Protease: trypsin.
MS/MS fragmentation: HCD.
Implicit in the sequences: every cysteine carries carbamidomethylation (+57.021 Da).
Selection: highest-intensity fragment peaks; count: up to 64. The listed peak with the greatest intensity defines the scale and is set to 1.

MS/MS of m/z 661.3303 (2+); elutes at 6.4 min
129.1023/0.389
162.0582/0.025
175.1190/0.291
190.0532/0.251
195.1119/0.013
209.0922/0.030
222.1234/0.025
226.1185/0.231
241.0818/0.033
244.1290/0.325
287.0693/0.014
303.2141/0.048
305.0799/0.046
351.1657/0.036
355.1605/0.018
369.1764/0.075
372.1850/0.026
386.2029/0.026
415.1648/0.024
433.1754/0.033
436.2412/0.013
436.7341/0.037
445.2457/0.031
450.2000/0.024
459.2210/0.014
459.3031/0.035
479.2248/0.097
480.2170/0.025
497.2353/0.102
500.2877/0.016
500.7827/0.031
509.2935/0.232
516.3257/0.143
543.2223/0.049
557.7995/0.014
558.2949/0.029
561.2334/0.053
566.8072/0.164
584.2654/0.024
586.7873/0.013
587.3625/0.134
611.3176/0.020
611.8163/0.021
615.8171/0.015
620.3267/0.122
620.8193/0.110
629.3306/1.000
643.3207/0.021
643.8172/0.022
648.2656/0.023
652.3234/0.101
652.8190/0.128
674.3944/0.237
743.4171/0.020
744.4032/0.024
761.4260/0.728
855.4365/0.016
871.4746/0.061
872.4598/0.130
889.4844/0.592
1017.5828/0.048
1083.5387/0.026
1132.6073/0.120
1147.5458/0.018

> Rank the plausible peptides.
1. [Acetyl]-M[Oxidation]DKQSSAGGVKR - 99%

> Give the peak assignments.
162.0582 a1, 175.1190 y1, 190.0532 b1, 241.0818 b2-CH4SO, 244.1290 internal DK, 287.0693 b2-H2O, 303.2141 y2, 305.0799 b2, 369.1764 b3-CH4SO, 372.1850 internal DKQ, 415.1648 b3-H2O, 433.1754 b3, 436.2412 y9-H2O++, 436.7341 y9-NH3++, 445.2457 y9++, 459.2210 internal DKQS, 459.3031 y4, 497.2353 b4-CH4SO, 500.2877 y10-H2O++, 500.7827 y10-NH3++, 509.2935 y10++, 516.3257 y5, 543.2223 b4-H2O, 557.7995 y11-H2O++, 558.2949 y11-NH3++, 561.2334 b4, 566.8072 y11++, 584.2654 b5-CH4SO, 587.3625 y6, 629.3306 precursor-CH4SO++, 648.2656 b5, 652.3234 precursor-H2O++, 652.8190 precursor-NH3++, 674.3944 y7, 743.4171 y8-H2O, 744.4032 y8-NH3, 761.4260 y8, 871.4746 y9-H2O, 872.4598 y9-NH3, 889.4844 y9, 1017.5828 y10, 1083.5387 b11-CH4SO, 1132.6073 y11, 1147.5458 b11

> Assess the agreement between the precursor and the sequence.
The m/z calculates to 661.3301, so the error is +0.3 ppm.

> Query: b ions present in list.
b1, b2, b3, b4, b5 and b11.